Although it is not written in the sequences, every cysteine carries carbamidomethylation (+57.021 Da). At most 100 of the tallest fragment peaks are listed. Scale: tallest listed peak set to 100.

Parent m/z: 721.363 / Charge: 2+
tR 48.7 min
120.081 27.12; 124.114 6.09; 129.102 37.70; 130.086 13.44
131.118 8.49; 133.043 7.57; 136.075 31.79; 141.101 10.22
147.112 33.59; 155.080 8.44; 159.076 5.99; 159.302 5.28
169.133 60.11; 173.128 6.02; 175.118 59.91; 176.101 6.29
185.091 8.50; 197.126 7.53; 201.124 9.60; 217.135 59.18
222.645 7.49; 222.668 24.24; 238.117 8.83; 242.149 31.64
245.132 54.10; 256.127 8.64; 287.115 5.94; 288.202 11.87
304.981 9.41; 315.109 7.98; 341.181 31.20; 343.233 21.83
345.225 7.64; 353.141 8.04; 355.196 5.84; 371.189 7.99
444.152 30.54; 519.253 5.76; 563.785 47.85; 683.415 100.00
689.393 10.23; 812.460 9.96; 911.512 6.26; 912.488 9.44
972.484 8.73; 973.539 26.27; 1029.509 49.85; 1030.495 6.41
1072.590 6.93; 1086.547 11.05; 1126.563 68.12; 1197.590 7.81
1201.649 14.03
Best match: LMAPGCEPLAVQR
Confidence: firm, 99%
Formula: C61H104N18O18S2
Share of listed intensity explained: 48%
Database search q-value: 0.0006
Taxon: Mus musculus
Measured neutral mass: 1440.711 Da
Order taken from the database: L1-M2, P8-Q12
Explained peaks:
mz,ion
683.415,y6
1126.563,y10
175.118,y1
217.135,a2
245.132,b2
1029.509,y9
563.785,y10(2+)
444.152,internal PGCE
812.460,y7
972.484,y8
155.080,internal PG
315.109,internal PGC
1197.590,y11
133.043,imm. C(cam)

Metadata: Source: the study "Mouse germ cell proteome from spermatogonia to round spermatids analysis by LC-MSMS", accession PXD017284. The analysed material came from Mus musculus. Experimental condition: material: male germ cells; fraction: fraction 3. Proteolysis was carried out with trypsin. Fragment spectra were generated by HCD and measured on Q Exactive HF.